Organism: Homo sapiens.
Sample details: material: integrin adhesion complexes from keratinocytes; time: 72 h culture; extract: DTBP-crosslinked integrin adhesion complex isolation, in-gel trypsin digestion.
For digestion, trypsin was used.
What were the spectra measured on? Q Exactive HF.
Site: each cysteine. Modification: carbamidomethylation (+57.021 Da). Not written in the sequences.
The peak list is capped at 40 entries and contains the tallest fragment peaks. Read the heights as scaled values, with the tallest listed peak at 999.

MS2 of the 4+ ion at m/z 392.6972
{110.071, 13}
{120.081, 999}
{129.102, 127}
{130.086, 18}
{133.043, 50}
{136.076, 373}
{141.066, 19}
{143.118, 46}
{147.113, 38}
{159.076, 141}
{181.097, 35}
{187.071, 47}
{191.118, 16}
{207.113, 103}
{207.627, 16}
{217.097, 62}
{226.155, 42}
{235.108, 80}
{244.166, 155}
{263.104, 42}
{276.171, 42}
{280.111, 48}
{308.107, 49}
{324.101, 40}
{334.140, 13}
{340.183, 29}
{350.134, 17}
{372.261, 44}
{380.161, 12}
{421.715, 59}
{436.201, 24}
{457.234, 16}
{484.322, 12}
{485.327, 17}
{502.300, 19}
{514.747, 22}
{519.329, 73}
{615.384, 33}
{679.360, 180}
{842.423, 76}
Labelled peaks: 207.63 = y(3)-NH3++ | 110.07 = Imm-H | 120.08 = Imm-F | 136.08 = Imm-Y
Putative peptide: SM[Oxidation]GFIGHYLDQKR
Probability: 0.50
Measured neutral mass: 1566.760 Da